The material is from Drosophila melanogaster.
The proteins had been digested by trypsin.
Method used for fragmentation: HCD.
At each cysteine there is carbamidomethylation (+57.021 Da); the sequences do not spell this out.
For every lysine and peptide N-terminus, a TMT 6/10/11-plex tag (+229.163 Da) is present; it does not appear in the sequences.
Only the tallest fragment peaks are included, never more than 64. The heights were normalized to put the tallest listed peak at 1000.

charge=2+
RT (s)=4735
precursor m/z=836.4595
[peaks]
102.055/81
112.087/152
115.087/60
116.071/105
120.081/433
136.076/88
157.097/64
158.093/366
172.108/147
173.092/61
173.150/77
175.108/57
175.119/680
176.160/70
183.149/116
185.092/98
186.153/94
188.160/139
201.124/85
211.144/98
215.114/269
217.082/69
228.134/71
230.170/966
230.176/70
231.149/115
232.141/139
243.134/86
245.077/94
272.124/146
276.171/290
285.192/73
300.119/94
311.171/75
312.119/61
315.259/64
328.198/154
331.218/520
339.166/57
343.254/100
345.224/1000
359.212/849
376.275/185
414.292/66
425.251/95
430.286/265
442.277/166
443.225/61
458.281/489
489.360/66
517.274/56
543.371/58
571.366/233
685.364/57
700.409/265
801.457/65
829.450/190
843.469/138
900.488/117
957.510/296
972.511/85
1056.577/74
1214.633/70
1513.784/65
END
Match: EVLEEAGVVGDLGR
P(correct): 0.99
Competing matches: -
Modified residues: only the fixed ones
Molecular formula: C69[13C]4H123N18[15N]O25
Mass error: +0.1 ppm
Bond coverage: 12 of 13
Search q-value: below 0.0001
Neutral mass: 1670.904 Da
Stretches of unproven order: G10-D11
Assignments:
- y(1), 175.12
- y(2), 232.14
- y(3), 345.22
- y(5), 517.27
- y(9), 843.47
- y(10), 972.51
- y(12), 1214.63
- b(1), 359.21
- b(2), 458.28
- b(3), 571.37
- b(4), 700.41
- b(5), 829.45
- b(6), 900.49
- b(7), 957.51
- b(8), 1056.58
- y(1)-NH3, 158.09
- y(2)-NH3, 215.11
- y(3)-NH3, 328.20
- y(4)-NH3, 443.23
- a(1), 331.22
- a(2), 430.29
- a(3), 543.37
- a(5), 801.46
- int(GV), 157.10
- int(AGV), 228.13
- int(LE), 243.13
- int(VGD), 272.12
- E immonium, 102.06
- R-NH3 immonium, 112.09
- tag ion, 230.17